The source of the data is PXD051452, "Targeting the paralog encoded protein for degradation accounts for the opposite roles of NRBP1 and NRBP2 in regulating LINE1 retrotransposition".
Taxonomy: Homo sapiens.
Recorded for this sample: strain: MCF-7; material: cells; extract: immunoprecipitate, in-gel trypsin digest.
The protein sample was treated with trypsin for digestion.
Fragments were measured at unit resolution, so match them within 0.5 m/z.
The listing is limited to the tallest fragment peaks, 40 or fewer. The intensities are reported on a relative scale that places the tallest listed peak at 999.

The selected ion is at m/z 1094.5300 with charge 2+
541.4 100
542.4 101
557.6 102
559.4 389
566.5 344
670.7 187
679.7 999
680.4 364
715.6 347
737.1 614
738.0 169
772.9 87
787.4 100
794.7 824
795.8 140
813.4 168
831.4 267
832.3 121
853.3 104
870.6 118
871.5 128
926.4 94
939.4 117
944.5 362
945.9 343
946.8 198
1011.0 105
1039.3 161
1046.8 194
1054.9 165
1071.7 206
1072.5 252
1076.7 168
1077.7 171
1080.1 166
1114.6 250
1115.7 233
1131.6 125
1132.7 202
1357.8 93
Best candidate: [Delta:H(2)C(2)]-AAETSDDDLIPFGDRPTVSR - 40% / none of these - 60%
Observed mass: 2187.045 Da
What each peak is:
541.4 100 y5-H2O
542.4 101 y5-NH3
557.6 102 ?
559.4 389 y5
566.5 344 y10++
670.7 187 ?
679.7 999 y12++
680.4 364 ?
715.6 347 y6
737.1 614 y13++
738.0 169 ?
772.9 87 ?
787.4 100 ?
794.7 824 y14++
795.8 140 ?
813.4 168 b8-H2O
831.4 267 b8
832.3 121 b8 isotope
853.3 104 ?
870.6 118 y8-NH3
871.5 128 ?
926.4 94 b9-H2O
939.4 117 ?
944.5 362 b9
945.9 343 y17++
946.8 198 ?
1011.0 105 ?
1039.3 161 ?
1046.8 194 ?
1054.9 165 ?
1071.7 206 ?
1072.5 252 ?
1076.7 168 ?
1077.7 171 ?
1080.1 166 ?
1114.6 250 y10-NH3
1115.7 233 ?
1131.6 125 y10
1132.7 202 ?
1357.8 93 y12